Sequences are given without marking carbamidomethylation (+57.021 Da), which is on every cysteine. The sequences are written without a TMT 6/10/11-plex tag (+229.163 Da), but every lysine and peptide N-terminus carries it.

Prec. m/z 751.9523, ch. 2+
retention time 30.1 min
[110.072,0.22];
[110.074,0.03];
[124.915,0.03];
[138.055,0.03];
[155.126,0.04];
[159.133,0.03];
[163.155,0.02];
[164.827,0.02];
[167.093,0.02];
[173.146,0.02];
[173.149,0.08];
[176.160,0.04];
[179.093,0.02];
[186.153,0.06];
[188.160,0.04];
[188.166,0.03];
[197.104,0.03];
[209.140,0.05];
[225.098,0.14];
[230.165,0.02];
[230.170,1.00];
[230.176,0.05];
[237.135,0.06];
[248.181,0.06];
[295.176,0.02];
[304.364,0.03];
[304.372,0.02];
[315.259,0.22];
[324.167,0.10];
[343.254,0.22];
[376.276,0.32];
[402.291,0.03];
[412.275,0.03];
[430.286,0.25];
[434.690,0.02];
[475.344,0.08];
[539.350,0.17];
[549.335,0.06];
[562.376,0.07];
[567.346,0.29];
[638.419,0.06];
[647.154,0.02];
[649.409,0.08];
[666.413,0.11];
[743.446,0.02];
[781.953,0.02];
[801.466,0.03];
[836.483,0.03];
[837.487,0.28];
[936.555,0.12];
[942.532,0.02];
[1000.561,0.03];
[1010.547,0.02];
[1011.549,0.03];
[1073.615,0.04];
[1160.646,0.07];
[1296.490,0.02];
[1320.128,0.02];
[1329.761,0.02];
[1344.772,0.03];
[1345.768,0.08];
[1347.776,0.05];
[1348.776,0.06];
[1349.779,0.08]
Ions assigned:
376.276 y1
475.344 y2
562.376 y3
649.409 y4
837.487 y6
936.555 y7
1073.615 y8
1160.646 y9
343.254 b1
430.286 b2
567.346 b3
666.413 b4
412.275 b2-H2O
549.335 b3-H2O
836.483 b6-H2O
1010.547 b8-H2O
315.259 a1
402.291 a2
539.350 a3
638.419 a4
197.104 internal SH-CO
209.140 internal HV-CO
225.098 internal SH
237.135 internal HV
324.167 internal SHV
110.072 immonium H
230.170 tag ion
1011.549 b8-H2O+i
Assignment: ISHVSTSSVK (confident)
Modified residues: only the fixed ones
Mass error: +2.0 ppm
Intensity explained: 77%
Bonds covered: 8 of 9
Protein: Phosphatidylinositol 3,4,5-trisphosphate 5-phosphatase 2 (INPPL1, O15357)
Residues: 522-531
Taxon: Homo sapiens
Precursor neutral mass: 1501.890 Da

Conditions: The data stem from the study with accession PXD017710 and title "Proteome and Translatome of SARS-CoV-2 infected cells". The sample under study is from Homo sapiens. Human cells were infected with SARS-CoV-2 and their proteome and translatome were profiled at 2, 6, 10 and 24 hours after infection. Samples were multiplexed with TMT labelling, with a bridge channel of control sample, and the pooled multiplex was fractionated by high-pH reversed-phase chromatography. Sample conditions: run type: fraction series; material: cells; fraction: 8. Protein digestion was performed with trypsin. Instrument used: Q Exactive HF. Fragmentation used: HCD.